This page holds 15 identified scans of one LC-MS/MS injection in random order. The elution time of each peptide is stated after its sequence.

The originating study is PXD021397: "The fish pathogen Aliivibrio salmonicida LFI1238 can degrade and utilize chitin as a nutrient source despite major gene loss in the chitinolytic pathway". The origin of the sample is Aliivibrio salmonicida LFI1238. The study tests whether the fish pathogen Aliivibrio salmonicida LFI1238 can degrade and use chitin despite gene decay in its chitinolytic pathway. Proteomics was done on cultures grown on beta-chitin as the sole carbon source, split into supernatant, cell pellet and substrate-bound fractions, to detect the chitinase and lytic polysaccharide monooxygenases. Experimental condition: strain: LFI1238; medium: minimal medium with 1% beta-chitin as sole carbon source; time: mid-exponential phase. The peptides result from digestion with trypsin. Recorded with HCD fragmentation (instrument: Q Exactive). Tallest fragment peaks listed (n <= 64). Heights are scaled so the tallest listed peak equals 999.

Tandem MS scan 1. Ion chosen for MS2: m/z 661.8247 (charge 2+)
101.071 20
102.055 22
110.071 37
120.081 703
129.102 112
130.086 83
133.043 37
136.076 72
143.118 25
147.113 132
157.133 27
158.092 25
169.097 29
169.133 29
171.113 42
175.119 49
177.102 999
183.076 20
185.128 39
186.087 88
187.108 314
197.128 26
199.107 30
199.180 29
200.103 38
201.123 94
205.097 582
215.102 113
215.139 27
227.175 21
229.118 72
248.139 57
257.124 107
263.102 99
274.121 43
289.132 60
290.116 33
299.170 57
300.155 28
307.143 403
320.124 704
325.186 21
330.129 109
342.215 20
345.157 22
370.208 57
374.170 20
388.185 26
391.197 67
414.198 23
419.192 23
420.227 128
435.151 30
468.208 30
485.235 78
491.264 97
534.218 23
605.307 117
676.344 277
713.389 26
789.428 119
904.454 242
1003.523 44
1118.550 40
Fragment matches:
m/z 147.113: y_1 +K
m/z 307.143: y_2 +C[+57.0215]
m/z 420.227: y_3 +L
m/z 491.264: y_4 +A
m/z 605.307: y_5 +N
m/z 676.344: y_6 +A
m/z 789.428: y_7 +I
m/z 904.454: y_8 +D
m/z 1003.523: y_9 +V
m/z 1118.550: y_10 +D
m/z 205.097: b_2 +GF
m/z 320.124: b_3 +D
m/z 419.192: b_4 +V
m/z 534.218: b_5 +D
m/z 129.102: y_1-H2O
m/z 130.086: y_1-NH3
m/z 289.132: y_2-H2O
m/z 290.116: y_2-NH3
m/z 177.102: a_2
m/z 391.197: a_4
m/z 157.133: int. IA-CO
m/z 158.092: int. AN-CO
m/z 185.128: int. IA
m/z 186.087: int. AN
m/z 187.108: int. DV-CO
m/z 201.123: int. DI-CO
m/z 215.102: int. DV
m/z 229.118: int. DI
m/z 257.124: int. ANA
m/z 263.102: int. FD
m/z 274.121: int. LC[+57.0215]
m/z 299.170: int. IAN
m/z 300.155: int. DIA
m/z 330.129: int. DVD
m/z 345.157: int. ALC[+57.0215]
m/z 370.208: int. IANA
m/z 414.198: int. DIAN
m/z 120.081: Imm-F
m/z 133.043: Imm-C(cam)
Peptide: GFDVDIANALC[+57.0215]K, probability 0.99
RT (min): 43.0

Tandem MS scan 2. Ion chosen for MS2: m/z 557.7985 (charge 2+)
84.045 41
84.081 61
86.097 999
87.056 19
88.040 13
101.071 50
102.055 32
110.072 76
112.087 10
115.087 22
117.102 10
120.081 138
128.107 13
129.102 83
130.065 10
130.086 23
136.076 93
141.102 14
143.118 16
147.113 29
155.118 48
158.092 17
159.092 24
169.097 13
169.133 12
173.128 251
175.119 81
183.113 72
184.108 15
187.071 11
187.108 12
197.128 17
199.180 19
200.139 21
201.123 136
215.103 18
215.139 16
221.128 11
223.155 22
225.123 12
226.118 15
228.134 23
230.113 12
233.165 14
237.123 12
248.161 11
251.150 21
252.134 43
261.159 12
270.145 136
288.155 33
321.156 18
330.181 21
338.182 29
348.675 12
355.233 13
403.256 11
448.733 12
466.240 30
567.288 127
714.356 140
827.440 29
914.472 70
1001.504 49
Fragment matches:
m/z 175.119: y_1 +R
m/z 338.182: y_2 +Y
m/z 466.240: y_3 +Q
m/z 567.288: y_4 +T
m/z 714.356: y_5 +F
m/z 827.440: y_6 +L
m/z 914.472: y_7 +S
m/z 1001.504: y_8 +S
m/z 201.123: b_2 +IS
m/z 288.155: b_3 +S
m/z 158.092: y_1-NH3
m/z 321.156: y_2-NH3
m/z 348.675: y_5-H2O++
m/z 448.733: y_7-H2O++
m/z 183.113: b_2-H2O
m/z 270.145: b_3-H2O
m/z 173.128: a_2
m/z 230.113: int. TQ
m/z 233.165: int. LF-CO
m/z 261.159: int. LF
m/z 84.045: Imm-Q-NH3
m/z 86.097: Imm-L/I
m/z 101.071: Imm-Q
m/z 112.087: Imm-R-NH3
m/z 120.081: Imm-F
m/z 136.076: Imm-Y
Peptide: ISSLFTQYR, probability 0.99
RT (min): 29.8

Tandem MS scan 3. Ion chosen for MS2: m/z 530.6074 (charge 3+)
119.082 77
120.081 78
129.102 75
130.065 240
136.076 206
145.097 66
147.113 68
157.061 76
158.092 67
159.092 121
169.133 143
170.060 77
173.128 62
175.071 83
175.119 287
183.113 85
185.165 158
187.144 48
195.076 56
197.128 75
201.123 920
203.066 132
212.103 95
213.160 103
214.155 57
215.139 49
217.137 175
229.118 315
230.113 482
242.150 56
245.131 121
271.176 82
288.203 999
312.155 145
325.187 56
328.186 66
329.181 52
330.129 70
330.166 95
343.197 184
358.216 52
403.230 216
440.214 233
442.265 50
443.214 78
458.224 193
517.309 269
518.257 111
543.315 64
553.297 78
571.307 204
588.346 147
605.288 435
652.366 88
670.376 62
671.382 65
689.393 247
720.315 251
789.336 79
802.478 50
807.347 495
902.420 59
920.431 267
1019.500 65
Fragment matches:
m/z 175.119: y_1 +R
m/z 288.203: y_2 +L
m/z 403.230: y_3 +D
m/z 518.257: y_4 +D
m/z 605.288: y_5 +S
m/z 720.315: y_6 +D
m/z 807.347: y_7 +S
m/z 920.431: y_8 +L
m/z 1019.500: y_9 +V
m/z 229.118: b_2 +DL
m/z 330.166: b_3 +T
m/z 458.224: b_4 +Q
m/z 571.307: b_5 +I
m/z 670.376: b_6 +V
m/z 158.092: y_1-NH3
m/z 271.176: y_2-NH3
m/z 789.336: y_7-H2O
m/z 902.420: y_8-H2O
m/z 312.155: b_3-H2O
m/z 440.214: b_4-H2O
m/z 553.297: b_5-H2O
m/z 652.366: b_6-H2O
m/z 201.123: a_2
m/z 543.315: a_5
m/z 175.071: int. SD-CO
m/z 185.165: int. IV-CO
m/z 187.144: int. LT-CO
m/z 197.128: int. LT-H2O
m/z 203.066: int. SD
m/z 212.103: int. TQ-H2O
m/z 213.160: int. IV
m/z 214.155: int. QI-CO
m/z 215.139: int. LT
m/z 230.113: int. TQ
m/z 242.150: int. QI
m/z 325.187: int. LTQ-H2O
m/z 343.197: int. LTQ
m/z 442.265: int. TQIV
Peptide: DLTQIVLSDSDDLR, probability 0.99
Likely interfering peptide: IMLVDDVITAGTAIR/3 at m/z 529.96, with b_2 245.131, b_3 358.216, y_5 517.309, y_6 588.346, y_7 689.393, y_8 802.478
RT (min): 52.2

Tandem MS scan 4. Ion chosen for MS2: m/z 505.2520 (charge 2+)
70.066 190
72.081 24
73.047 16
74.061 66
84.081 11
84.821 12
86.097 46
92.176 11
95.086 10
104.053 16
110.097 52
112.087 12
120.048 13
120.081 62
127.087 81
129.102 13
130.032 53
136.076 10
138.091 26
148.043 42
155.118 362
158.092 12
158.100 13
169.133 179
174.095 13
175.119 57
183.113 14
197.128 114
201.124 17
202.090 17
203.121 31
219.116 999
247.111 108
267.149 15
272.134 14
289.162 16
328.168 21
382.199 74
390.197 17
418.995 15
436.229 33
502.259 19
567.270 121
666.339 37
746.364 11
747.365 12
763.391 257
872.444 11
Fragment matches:
m/z 175.119: y_1 +R
m/z 289.162: y_2 +N
m/z 436.229: y_3 +F
m/z 567.270: y_4 +M
m/z 666.339: y_5 +V
m/z 763.391: y_6 +P
m/z 382.199: y_6++
m/z 247.111: b_2 +M[+15.9949]V
m/z 158.092: y_1-NH3
m/z 272.134: y_2-NH3
m/z 746.364: y_6-NH3
m/z 183.113: b_2-CH4SO
m/z 120.048: a_1
m/z 219.116: a_2
m/z 169.133: int. VP-CO
m/z 197.128: int. VP
m/z 328.168: int. PVM
m/z 70.066: Imm-P
m/z 72.081: Imm-V
m/z 104.053: Imm-M
m/z 112.087: Imm-R-NH3
m/z 120.081: Imm-F
Peptide: M[+15.9949]VPVMFNR, probability 0.99
RT (min): 25.2

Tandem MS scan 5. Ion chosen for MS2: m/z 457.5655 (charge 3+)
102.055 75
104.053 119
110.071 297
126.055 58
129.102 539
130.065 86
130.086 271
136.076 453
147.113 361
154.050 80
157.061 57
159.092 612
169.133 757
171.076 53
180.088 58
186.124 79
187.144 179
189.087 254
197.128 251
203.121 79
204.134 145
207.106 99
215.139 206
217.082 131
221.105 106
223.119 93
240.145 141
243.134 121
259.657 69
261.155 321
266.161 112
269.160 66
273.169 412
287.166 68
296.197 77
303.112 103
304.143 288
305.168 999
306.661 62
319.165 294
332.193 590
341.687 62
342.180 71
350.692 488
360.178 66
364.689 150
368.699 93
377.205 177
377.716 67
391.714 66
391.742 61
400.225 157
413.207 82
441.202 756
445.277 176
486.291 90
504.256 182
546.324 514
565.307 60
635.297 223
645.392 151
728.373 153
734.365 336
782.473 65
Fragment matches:
m/z 147.113: y_1 +K
m/z 504.256: y_4 +GNW
m/z 635.297: y_5 +M
m/z 734.365: y_6 +V
m/z 304.143: b_2 +M[+15.9949]R
m/z 441.202: b_3 +H
m/z 221.105: b_3++
m/z 319.165: b_5++ +PV
m/z 368.699: b_6++ +V
m/z 129.102: y_1-H2O
m/z 130.086: y_1-NH3
m/z 240.145: b_2-CH4SO
m/z 377.205: b_3-CH4SO
m/z 413.207: a_3
m/z 296.197: int. PVV
m/z 303.112: int. MGN
m/z 104.053: Imm-M
m/z 110.071: Imm-H
m/z 159.092: Imm-W
Peptide: M[+15.9949]RHPVVMGNWK, probability 0.99
Likely interfering peptide: HKVEAYVTIAGGK/3 at m/z 458.26, with y_2 204.134, y_3 261.155, b_2 266.161, y_4 332.193, y_5 445.277, y_6 546.324, b_5 565.307, y_7 645.392, b_6 728.373
RT (min): 15.7

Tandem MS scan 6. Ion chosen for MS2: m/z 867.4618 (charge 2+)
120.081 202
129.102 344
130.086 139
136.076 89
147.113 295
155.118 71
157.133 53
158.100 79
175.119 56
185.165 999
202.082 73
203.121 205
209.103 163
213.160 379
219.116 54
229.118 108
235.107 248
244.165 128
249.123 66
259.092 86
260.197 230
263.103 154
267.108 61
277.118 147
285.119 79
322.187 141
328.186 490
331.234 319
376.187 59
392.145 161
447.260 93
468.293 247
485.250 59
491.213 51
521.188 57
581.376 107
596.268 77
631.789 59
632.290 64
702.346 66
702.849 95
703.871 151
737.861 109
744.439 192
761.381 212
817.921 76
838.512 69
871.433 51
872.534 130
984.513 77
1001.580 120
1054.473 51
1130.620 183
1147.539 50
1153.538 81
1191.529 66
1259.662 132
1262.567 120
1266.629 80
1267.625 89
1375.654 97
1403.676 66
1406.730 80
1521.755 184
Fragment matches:
m/z 147.113: y_1 +K
m/z 260.197: y_2 +I
m/z 331.234: y_3 +A
m/z 468.293: y_4 +H
m/z 581.376: y_5 +L
m/z 744.439: y_6 +Y
m/z 872.534: y_7 +K
m/z 1001.580: y_8 +E
m/z 1130.620: y_9 +E
m/z 1259.662: y_10 +E
m/z 1406.730: y_11 +F
m/z 703.871: y_11++
m/z 1521.755: y_12 +D
m/z 761.381: y_12++
m/z 817.921: y_13++ +I
m/z 213.160: b_2 +VI
m/z 328.186: b_3 +D
m/z 1153.538: b_9
m/z 1266.629: b_10 +L
m/z 1403.676: b_11 +H
m/z 702.346: b_11++
m/z 737.861: b_12++ +A
m/z 129.102: y_1-H2O
m/z 130.086: y_1-NH3
m/z 185.165: a_2
m/z 209.103: int. HA
m/z 229.118: int. ID
m/z 235.107: int. DF-CO
m/z 249.123: int. FE-CO
m/z 259.092: int. EE
m/z 263.103: int. DF
m/z 277.118: int. FE
m/z 322.187: int. LHA
m/z 376.187: int. IDF
m/z 392.145: int. DFE
m/z 485.250: int. YLHA
m/z 521.188: int. DFEE
m/z 120.081: Imm-F
m/z 136.076: Imm-Y
m/z 702.849: b_11++ isotope
m/z 1267.625: b_10 isotope
Peptide: VIDFEEEKYLHAIK, probability 0.99
RT (min): 30.0

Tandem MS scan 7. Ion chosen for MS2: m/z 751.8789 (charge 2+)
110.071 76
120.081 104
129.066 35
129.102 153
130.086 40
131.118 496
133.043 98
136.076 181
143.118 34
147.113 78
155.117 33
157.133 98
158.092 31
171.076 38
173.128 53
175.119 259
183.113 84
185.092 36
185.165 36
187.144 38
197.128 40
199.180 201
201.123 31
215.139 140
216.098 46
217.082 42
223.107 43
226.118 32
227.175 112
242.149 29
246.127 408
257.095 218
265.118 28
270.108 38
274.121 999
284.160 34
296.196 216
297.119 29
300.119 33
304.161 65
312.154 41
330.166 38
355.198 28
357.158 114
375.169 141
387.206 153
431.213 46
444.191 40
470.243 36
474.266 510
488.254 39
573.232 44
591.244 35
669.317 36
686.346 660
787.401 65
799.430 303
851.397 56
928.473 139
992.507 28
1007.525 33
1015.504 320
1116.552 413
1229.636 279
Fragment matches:
m/z 175.119: y_1 +R
m/z 304.161: y_2 +E
m/z 474.266: y_4 +GI
m/z 686.346: y_6 +PD
m/z 799.430: y_7 +L
m/z 928.473: y_8 +E
m/z 1015.504: y_9 +S
m/z 1116.552: y_10 +T
m/z 1229.636: y_11 +L
m/z 274.121: b_2 +IC[+57.0215]
m/z 387.206: b_3 +L
m/z 488.254: b_4 +T
m/z 158.092: y_1-NH3
m/z 669.317: y_6-NH3
m/z 470.243: b_4-H2O
m/z 246.127: a_2
m/z 187.144: int. LT-CO
m/z 197.128: int. LT-H2O
m/z 215.139: int. LT
m/z 217.082: int. SE
m/z 270.108: int. PDG
m/z 312.154: int. SEL-H2O
m/z 330.166: int. SEL
m/z 357.158: int. C[+57.0215]LT-H2O
m/z 375.169: int. C[+57.0215]LT
m/z 431.213: int. LTSE
m/z 133.043: Imm-C(cam)
Peptide: IC[+57.0215]LTSELPDGIER, probability 0.99
RT (min): 38.1

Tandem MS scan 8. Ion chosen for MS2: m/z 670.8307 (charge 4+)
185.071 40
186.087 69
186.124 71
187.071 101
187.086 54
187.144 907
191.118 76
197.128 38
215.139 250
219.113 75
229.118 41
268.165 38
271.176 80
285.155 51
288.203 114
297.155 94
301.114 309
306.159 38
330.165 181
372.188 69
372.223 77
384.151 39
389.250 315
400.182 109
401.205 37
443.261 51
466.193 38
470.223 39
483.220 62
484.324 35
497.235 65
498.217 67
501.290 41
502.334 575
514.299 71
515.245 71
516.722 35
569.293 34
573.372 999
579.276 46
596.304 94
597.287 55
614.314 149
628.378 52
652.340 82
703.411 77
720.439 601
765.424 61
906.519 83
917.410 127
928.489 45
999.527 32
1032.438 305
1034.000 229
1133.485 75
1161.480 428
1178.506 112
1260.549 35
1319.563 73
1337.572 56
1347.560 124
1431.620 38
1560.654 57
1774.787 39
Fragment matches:
m/z 288.203: y_2 +LR
m/z 389.250: y_3 +T
m/z 502.334: y_4 +L
m/z 573.372: y_5 +A
m/z 720.439: y_6 +F
m/z 906.519: y_7 +W
m/z 1034.000: y_17++
m/z 215.139: b_2 +TI
m/z 330.165: b_3 +D
m/z 401.205: b_4 +A
m/z 515.245: b_5 +N
m/z 614.314: b_6 +V
m/z 1774.787: b_16
m/z 271.176: y_2-NH3
m/z 372.223: y_3-NH3
m/z 186.124: y_3-H2O++
m/z 484.324: y_4-H2O
m/z 703.411: y_6-NH3
m/z 197.128: b_2-H2O
m/z 497.235: b_5-H2O
m/z 498.217: b_5-NH3
m/z 596.304: b_6-H2O
m/z 597.287: b_6-NH3
m/z 187.144: a_2
m/z 186.087: int. AN
m/z 187.071: int. DA
m/z 191.118: int. FA-CO
m/z 219.113: int. FA
m/z 229.118: int. ID
m/z 268.165: int. VPA
m/z 285.155: int. ANV
m/z 297.155: int. PAQ
m/z 301.114: int. DAN
m/z 400.182: int. DANV
Peptide: TIDANVPAQYRDADDEWFALTLR, probability 0.99
RT (min): 50.2

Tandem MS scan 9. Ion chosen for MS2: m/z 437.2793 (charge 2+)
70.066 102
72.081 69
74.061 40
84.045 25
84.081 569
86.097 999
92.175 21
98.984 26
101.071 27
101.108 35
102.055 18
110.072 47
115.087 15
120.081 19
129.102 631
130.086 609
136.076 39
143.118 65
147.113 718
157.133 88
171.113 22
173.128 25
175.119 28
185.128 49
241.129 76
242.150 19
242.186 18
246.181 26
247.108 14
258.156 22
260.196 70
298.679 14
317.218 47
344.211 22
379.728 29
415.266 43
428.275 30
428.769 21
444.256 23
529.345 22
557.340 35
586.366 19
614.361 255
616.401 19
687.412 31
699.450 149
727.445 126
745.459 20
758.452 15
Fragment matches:
m/z 147.113: y_1 +K
m/z 260.196: y_2 +L
m/z 317.218: y_3 +G
m/z 616.401: y_6 +VSL
m/z 258.156: b_2 +TR
m/z 444.256: b_4 +VS
m/z 557.340: b_5 +L
m/z 614.361: b_6 +G
m/z 727.445: b_7 +L
m/z 129.102: y_1-H2O
m/z 130.086: y_1-NH3
m/z 242.186: y_2-H2O
m/z 241.129: b_2-NH3
m/z 298.679: b_6-H2O++
m/z 74.061: a_1
m/z 529.345: a_5
m/z 586.366: a_6
m/z 699.450: a_7
m/z 428.275: prec-H2O++
m/z 428.769: prec-NH3++
m/z 143.118: int. LG-CO
m/z 171.113: int. LG
m/z 72.081: Imm-V
m/z 84.081: Imm-K-NH3
m/z 86.097: Imm-L/I
m/z 101.108: Imm-K
Peptide: TRVSLGLK, probability 0.99
RT (min): 16.0

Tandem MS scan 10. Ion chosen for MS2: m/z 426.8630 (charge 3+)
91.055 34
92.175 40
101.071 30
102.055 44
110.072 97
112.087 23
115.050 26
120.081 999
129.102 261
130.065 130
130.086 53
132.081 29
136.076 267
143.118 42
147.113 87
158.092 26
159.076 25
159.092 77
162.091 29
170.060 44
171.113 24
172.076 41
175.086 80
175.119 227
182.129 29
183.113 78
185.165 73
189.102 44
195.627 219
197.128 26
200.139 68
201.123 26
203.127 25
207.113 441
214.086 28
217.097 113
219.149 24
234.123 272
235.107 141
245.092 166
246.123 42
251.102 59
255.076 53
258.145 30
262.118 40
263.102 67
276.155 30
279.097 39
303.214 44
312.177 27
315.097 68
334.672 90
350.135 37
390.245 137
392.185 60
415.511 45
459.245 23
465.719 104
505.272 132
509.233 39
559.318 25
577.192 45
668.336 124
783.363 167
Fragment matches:
m/z 175.119: y_1 +R
m/z 303.214: y_2 +K
m/z 390.245: y_3 +S
m/z 195.627: y_3++
m/z 505.272: y_4 +D
m/z 668.336: y_5 +Y
m/z 334.672: y_5++
m/z 783.363: y_6 +D
m/z 392.185: y_6++
m/z 465.719: y_7++ +F
m/z 509.233: y_8++ +S
m/z 262.118: b_2 +NF
m/z 158.092: y_1-NH3
m/z 245.092: b_2-NH3
m/z 234.123: a_2
m/z 207.113: int. FS-CO
m/z 217.097: int. FS-H2O
m/z 235.107: int. FS
m/z 251.102: int. DY-CO
m/z 263.102: int. FD
m/z 279.097: int. DY
m/z 350.135: int. SFD
m/z 112.087: Imm-R-NH3
m/z 120.081: Imm-F
m/z 136.076: Imm-Y
Peptide: NFSFDYDSKR, probability 0.99
RT (min): 21.2

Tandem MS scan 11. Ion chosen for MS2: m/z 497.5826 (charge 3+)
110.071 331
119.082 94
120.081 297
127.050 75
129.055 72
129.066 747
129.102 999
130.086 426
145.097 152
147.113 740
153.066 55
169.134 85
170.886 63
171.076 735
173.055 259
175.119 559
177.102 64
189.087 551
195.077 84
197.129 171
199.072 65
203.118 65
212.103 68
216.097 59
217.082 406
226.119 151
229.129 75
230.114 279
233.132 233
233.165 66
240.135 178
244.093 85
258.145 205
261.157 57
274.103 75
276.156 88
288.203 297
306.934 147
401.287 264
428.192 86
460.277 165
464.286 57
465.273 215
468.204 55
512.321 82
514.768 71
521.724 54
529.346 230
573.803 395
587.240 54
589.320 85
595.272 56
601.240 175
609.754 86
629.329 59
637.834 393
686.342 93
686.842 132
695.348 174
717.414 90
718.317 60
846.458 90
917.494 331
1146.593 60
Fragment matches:
m/z 147.113: y_1 +K
m/z 276.156: y_2 +E
m/z 460.277: y_4 +AL
m/z 589.320: y_5 +E
m/z 717.414: y_6 +K
m/z 846.458: y_7 +E
m/z 917.494: y_8 +A
m/z 1146.593: y_10 +TQ
m/z 573.803: y_10++
m/z 637.834: y_12++ +GA
m/z 695.348: y_13++ +D
m/z 217.082: b_2 +TD
m/z 274.103: b_3 +G
m/z 129.102: y_1-H2O
m/z 130.086: y_1-NH3
m/z 258.145: y_2-H2O
m/z 514.768: y_9-NH3++
m/z 686.342: y_13-H2O++
m/z 199.072: b_2-H2O
m/z 189.087: a_2
m/z 212.103: int. GAT-H2O
m/z 230.114: int. GAT
m/z 244.093: int. DGA
m/z 686.842: y_13-H2O++ isotope
Peptide: TDGATQAEKEALEK, probability 0.99
RT (min): 14.2

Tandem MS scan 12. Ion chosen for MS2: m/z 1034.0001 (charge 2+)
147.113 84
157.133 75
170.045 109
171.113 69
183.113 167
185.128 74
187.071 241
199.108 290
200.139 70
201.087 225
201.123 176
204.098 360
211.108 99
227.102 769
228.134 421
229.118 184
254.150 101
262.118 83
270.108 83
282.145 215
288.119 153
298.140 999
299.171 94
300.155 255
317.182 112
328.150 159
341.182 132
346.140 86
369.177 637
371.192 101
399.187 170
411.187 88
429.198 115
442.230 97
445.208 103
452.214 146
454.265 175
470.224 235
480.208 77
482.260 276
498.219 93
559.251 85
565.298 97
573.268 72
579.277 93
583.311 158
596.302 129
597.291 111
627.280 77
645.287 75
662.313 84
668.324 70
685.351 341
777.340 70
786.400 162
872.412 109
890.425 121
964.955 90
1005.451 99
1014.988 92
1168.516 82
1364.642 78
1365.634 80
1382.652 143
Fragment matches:
m/z 204.098: y_2 +NA
m/z 317.182: y_3 +L
m/z 685.351: y_7
m/z 786.400: y_8 +T
m/z 229.118: b_2 +EV
m/z 300.155: b_3 +A
m/z 429.198: b_4 +E
m/z 777.340: b_7 +SFN
m/z 890.425: b_8 +L
m/z 1005.451: b_9 +D
m/z 1168.516: b_10 +Y
m/z 1382.652: b_12 +IT
m/z 187.071: y_2-NH3
m/z 299.171: y_3-H2O
m/z 371.192: y_4-NH3
m/z 442.230: y_5-NH3
m/z 668.324: y_7-NH3
m/z 211.108: b_2-H2O
m/z 282.145: b_3-H2O
m/z 411.187: b_4-H2O
m/z 498.219: b_5-H2O
m/z 645.287: b_6-H2O
m/z 872.412: b_8-H2O
m/z 1364.642: b_12-H2O
m/z 201.123: a_2
m/z 270.108: int. AES-H2O
m/z 288.119: int. AES
m/z 298.140: int. PEA
m/z 328.150: int. TPE
m/z 369.177: int. PEAA
m/z 399.187: int. TPEA
m/z 482.260: int. PEAAL
m/z 596.302: int. PEAALN
Peptide: EVAESFNLDYITPEAALNA, probability 0.99
RT (min): 66.1

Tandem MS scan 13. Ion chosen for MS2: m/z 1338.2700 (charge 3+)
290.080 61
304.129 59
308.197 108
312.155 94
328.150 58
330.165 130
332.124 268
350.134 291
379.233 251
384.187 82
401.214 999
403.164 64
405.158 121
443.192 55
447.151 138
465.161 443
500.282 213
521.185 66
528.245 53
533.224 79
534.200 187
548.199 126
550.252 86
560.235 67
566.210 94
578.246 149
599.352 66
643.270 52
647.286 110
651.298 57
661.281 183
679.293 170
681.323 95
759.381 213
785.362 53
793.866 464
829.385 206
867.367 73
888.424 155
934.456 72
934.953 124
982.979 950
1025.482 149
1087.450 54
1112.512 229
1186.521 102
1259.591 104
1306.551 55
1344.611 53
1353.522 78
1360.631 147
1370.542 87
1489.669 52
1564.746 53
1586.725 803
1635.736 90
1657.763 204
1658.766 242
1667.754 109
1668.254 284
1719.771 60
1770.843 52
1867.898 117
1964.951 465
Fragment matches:
m/z 401.214: y_3 +PER
m/z 500.282: y_4 +V
m/z 599.352: y_5 +V
m/z 759.381: y_6 +C[+57.0215]
m/z 888.424: y_7 +E
m/z 1025.482: y_8 +H
m/z 1112.512: y_9 +S
m/z 1259.591: y_10 +F
m/z 1360.631: y_11 +T
m/z 1489.669: y_12 +E
m/z 1586.725: y_13 +P
m/z 793.866: y_13++
m/z 1657.763: y_14 +A
m/z 829.385: y_14++
m/z 1770.843: y_15 +L
m/z 1867.898: y_16 +P
m/z 934.456: y_16++
m/z 1964.951: y_17 +P
m/z 982.979: y_17++
m/z 1344.611: y_23++
m/z 1667.754: y_28++
m/z 350.134: b_3 +DSF
m/z 465.161: b_4 +D
m/z 578.246: b_5 +L
m/z 679.293: b_6 +T
m/z 384.187: y_3-NH3
m/z 332.124: b_3-H2O
m/z 447.151: b_4-H2O
m/z 560.235: b_5-H2O
m/z 661.281: b_6-H2O
m/z 550.252: a_5
m/z 651.298: a_6
m/z 290.080: int. C[+57.0215]E
m/z 308.197: int. PPL
m/z 312.155: int. DLT-H2O
m/z 328.150: int. PET
m/z 330.165: int. DLT
m/z 379.233: int. PPLA
m/z 403.164: int. C[+57.0215]EL
m/z 405.158: int. PFC[+57.0215]
m/z 534.200: int. PFC[+57.0215]E
m/z 647.286: int. PFC[+57.0215]EL
m/z 934.953: y_16++ isotope
m/z 1658.766: y_14 isotope
m/z 1668.254: y_28++ isotope
Peptide: DSFDLTPFC[+57.0215]ELGYNM[+15.9949]NQPPLAPETFSHEC[+57.0215]VVPER, probability 0.99
RT (min): 58.1

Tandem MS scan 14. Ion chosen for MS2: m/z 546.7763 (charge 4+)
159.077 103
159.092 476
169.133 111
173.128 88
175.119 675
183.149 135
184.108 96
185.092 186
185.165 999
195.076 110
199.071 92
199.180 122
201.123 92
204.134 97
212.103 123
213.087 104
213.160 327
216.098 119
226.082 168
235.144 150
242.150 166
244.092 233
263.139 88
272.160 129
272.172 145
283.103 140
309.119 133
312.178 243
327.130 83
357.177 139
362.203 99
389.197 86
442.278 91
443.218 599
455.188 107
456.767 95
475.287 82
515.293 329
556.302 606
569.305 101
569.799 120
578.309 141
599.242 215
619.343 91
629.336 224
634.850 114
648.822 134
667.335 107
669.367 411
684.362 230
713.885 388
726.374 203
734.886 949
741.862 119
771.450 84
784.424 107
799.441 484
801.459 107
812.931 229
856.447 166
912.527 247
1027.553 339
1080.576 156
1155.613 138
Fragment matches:
m/z 175.119: y_1 +R
m/z 312.178: y_2 +H
m/z 443.218: y_3 +M
m/z 556.302: y_4 +L
m/z 684.362: y_5 +Q
m/z 1080.576: y_8 +PIW
m/z 669.367: y_10++ +TR
m/z 734.886: y_11++ +M
m/z 784.424: y_12++ +V
m/z 812.931: y_13++ +G
m/z 856.447: y_14++ +S
m/z 667.335: y_5-NH3
m/z 726.374: y_11-NH3++
m/z 212.103: b_2-H2O
m/z 213.087: b_2-NH3
m/z 327.130: b_3-NH3
m/z 455.188: b_4-H2O
m/z 599.242: b_6-H2O
m/z 648.822: b_12-H2O++
m/z 741.862: b_13-H2O++
m/z 216.098: int. TN
m/z 226.082: int. NE-H2O
m/z 242.150: int. QL
m/z 244.092: int. NE
m/z 389.197: int. MTR
m/z 159.092: Imm-W
Peptide: QTNESGVMTRPIWQLMHR, probability 0.99
RT (min): 33.1

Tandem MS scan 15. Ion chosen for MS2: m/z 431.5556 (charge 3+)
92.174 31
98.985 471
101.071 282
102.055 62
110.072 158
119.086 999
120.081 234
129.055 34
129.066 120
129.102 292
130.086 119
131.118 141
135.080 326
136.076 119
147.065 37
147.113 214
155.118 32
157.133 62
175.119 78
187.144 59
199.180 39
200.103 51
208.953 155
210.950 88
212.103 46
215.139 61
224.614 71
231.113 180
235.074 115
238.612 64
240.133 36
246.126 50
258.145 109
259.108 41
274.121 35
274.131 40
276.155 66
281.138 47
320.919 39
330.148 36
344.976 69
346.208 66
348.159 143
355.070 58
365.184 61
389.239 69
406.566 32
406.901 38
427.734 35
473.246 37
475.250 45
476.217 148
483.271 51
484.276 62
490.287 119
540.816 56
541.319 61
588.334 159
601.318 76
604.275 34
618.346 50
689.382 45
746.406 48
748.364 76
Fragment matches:
m/z 147.113: y_1 +K
m/z 276.155: y_2 +E
m/z 389.239: y_3 +L
m/z 490.287: y_4 +T
m/z 618.346: y_5 +Q
m/z 689.382: y_6 +A
m/z 746.406: y_7 +G
m/z 235.074: b_2 +M[+15.9949]S
m/z 348.159: b_3 +I
m/z 476.217: b_4 +Q
m/z 604.275: b_6 +AG
m/z 129.102: y_1-H2O
m/z 130.086: y_1-NH3
m/z 258.145: y_2-H2O
m/z 601.318: y_5-NH3
m/z 330.148: b_3-H2O
m/z 200.103: int. AGA
m/z 101.071: Imm-Q
m/z 102.055: Imm-E
Peptide: M[+15.9949]SIQAGAQTLEK, probability 0.99
RT (min): 17.3